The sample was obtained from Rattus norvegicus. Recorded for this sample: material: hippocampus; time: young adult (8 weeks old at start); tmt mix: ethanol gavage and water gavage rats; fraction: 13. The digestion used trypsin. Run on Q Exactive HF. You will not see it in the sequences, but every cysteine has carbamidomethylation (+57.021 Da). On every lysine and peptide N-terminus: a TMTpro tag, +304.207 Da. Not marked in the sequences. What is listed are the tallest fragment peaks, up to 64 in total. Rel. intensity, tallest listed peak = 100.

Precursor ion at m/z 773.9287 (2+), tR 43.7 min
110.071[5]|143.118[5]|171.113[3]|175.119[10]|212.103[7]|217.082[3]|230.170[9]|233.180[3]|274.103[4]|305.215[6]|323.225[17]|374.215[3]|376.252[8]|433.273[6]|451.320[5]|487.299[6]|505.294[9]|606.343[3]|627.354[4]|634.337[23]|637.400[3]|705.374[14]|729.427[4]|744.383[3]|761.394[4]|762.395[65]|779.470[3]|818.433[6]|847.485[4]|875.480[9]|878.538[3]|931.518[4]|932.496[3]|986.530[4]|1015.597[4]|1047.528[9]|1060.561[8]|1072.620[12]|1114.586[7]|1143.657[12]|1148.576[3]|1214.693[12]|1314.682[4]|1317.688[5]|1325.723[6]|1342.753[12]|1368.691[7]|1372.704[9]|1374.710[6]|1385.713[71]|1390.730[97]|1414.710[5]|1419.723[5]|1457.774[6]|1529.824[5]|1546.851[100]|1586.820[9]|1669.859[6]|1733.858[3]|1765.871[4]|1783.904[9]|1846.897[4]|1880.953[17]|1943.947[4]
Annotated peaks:
175.119 → y1 +R
374.215 → y4 +AGA
487.299 → y5 +L
729.427 → y7 +LE
986.530 → y9 +QE
1114.586 → y10 +Q
433.273 → b1 +Q
818.433 → b4 +QQE
931.518 → b5 +L
1060.561 → b6 +E
1546.851 → prec
305.215 → tag ion
Proposed peptide: QQQELELAGAR
Certainty: very likely, 90%
Formula: C59[13C]7H112N18[15N]2O22
Error: -0.5 ppm
Precursor neutral mass: 1545.843 Da
Residues whose order the peaks leave open: Q3-E4, A8-A10